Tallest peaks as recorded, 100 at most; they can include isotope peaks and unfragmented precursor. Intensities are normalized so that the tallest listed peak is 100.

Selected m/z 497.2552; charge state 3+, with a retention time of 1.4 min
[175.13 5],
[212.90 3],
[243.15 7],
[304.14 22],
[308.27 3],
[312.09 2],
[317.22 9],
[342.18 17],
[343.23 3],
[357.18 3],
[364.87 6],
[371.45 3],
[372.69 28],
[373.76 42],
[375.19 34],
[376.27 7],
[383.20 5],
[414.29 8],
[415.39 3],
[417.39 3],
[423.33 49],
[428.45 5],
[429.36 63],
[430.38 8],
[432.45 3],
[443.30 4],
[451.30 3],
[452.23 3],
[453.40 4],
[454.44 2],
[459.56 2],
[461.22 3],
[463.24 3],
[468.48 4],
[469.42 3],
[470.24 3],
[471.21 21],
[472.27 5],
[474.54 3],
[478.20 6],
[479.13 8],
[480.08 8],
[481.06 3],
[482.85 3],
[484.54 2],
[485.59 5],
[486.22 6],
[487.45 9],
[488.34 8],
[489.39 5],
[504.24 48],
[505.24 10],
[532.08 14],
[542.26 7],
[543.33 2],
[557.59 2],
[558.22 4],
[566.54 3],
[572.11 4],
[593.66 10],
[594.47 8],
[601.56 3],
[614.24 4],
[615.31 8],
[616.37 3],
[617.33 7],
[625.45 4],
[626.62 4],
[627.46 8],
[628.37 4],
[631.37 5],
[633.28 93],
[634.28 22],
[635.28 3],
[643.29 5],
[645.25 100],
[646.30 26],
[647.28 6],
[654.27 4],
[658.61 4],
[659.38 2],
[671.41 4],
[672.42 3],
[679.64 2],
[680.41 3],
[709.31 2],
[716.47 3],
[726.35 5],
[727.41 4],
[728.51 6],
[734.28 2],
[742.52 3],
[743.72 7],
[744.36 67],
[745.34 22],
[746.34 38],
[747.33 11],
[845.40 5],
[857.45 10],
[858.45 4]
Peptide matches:
1) MSEIAIVLEEAER (99%)
Elemental formula: C63H108N16O23S
Calculated mass: 1488.7494 Da
Backbone bonds with an ion: 9 of 12
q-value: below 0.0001
Precursor neutral mass: 1488.744 Da
Peak labels: {"175.13": "y(1)", "304.14": "y(2)", "375.19": "y(3)", "504.24": "y(4)", "633.28": "y(5)", "317.22": "y(5)++", "746.34": "y(6)", "373.76": "y(6)++", "845.40": "y(7)", "423.33": "y(7)++", "480.08": "y(8)++", "461.22": "b(4)", "532.08": "b(5)", "645.25": "b(6)", "744.36": "b(7)", "372.69": "b(7)++", "857.45": "b(8)", "429.36": "b(8)++", "593.66": "b(11)++", "357.18": "y(3)-H2O", "486.22": "y(4)-H2O", "615.31": "y(5)-H2O", "627.46": "y(11)-H2O++", "471.21": "y(8)-NH3++ or y(8)-H2O++", "376.27": "y(3) isotope", "505.24": "y(4) isotope", "616.37": "y(5)-H2O isotope", "634.28": "y(5) isotope", "646.30": "b(6) isotope", "745.34": "b(7) isotope", "747.33": "y(6) isotope", "858.45": "b(8) isotope"}

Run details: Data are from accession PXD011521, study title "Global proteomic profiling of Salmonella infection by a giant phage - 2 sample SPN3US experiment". The digestion used trypsin. MS used: LTQ Orbitrap Velos. Fragment m/z values are accurate only to about 0.5.